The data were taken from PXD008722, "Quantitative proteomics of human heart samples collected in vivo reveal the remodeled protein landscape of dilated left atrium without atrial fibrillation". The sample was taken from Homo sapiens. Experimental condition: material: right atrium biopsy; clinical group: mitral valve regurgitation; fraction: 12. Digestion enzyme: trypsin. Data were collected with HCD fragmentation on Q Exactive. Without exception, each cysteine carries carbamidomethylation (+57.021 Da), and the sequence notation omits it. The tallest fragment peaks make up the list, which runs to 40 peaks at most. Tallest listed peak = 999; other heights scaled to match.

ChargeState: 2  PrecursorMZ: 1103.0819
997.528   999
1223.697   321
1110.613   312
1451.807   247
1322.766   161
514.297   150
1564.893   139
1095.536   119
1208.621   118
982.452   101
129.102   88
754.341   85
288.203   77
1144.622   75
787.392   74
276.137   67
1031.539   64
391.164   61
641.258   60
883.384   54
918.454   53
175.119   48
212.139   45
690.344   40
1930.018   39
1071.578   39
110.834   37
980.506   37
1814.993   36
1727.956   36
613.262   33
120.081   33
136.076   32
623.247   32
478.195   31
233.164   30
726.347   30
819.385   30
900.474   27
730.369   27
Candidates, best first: {"M[Oxidation]KDSYIEVLLPLGSEPELR": "almost certain"}
PTMs: oxidation on M1
Molecular formula: C98H161N23O32S
Calculated mass: 2204.1399 Da
Bonds covered: 15 of 18
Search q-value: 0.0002
Organism: Homo sapiens
Neutral mass: 2204.149 Da
Residues the ladder does not order: M1-K2, S14-E15, P16-E17
Labelled peaks:
997.528   999 <y9>
1223.697   321 <y11>
1110.613   312 <y10>
1451.807   247 <y13>
1322.766   161 <y12>
514.297   150 <y4>
1564.893   139 <y14>
1095.536   119 <b9>
1208.621   118 <b10>
982.452   101 <b8>
129.102   88 <?>
754.341   85 <b6>
288.203   77 <y2>
1144.622   75 <b10-CH4SO>
787.392   74 <y7>
276.137   67 <b2>
1031.539   64 <b9-CH4SO>
391.164   61 <b3>
641.258   60 <b5>
883.384   54 <b7>
918.454   53 <b8-CH4SO>
175.119   48 <y1>
212.139   45 <b2-CH4SO>
690.344   40 <b6-CH4SO>
1930.018   39 <y17>
1071.578   39 <?>
110.834   37 <?>
980.506   37 <y9-NH3>
1814.993   36 <y16>
1727.956   36 <y15>
613.262   33 <a5>
120.081   33 <?>
136.076   32 <imm(Y)>
623.247   32 <b5-H2O>
478.195   31 <b4>
233.164   30 <?>
726.347   30 <a6>
819.385   30 <b7-CH4SO>
900.474   27 <y8>
730.369   27 <y6>